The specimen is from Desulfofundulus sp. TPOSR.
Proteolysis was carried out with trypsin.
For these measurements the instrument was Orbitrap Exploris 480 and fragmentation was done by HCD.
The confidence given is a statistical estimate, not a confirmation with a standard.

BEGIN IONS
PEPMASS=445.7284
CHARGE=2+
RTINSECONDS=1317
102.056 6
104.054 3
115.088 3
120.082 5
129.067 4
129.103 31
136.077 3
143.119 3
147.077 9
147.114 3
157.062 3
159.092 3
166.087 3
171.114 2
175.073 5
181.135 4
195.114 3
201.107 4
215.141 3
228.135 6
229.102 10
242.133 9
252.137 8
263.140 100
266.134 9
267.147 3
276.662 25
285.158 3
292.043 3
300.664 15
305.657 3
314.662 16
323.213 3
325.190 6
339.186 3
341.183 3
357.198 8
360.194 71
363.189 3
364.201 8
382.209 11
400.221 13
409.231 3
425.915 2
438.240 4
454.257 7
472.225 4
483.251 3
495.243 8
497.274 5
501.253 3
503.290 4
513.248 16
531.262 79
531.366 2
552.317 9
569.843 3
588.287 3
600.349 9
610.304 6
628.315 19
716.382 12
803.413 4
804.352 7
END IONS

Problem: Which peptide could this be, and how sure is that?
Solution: SSKPMPPF
P(correct): 0.99

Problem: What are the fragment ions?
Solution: imm(M) at 104.054, imm(F) at 120.082, a2 at 147.077, b2-H2O at 157.062, y1 at 166.087, b2 at 175.073, int. PP at 195.114, int. PM-CO at 201.107, int. PM at 229.102, y2 at 263.140, b5²⁺ at 266.134, b3-H2O at 285.158, b6-H2O²⁺ at 305.657, b6²⁺ at 314.662, int. KPM at 357.198, y3 at 360.194, b7²⁺ at 363.189, b4-H2O at 382.209, b4 at 400.221, b5-H2O at 513.248, b5 at 531.262, y5 at 588.287, b6-H2O at 610.304, b6 at 628.315, y6 at 716.382, y7 at 803.413

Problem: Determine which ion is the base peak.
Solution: m/z 263.140 is identified as y2, representing the last 2 residues (PF), charge 1+.

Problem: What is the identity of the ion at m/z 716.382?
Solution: At m/z 716.382: y6, corresponding to the last 6 residues (KPMPPF), charge 1+.

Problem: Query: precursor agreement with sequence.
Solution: Theory gives m/z 445.7257; the error is then +6.1 ppm.

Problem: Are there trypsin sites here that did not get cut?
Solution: No.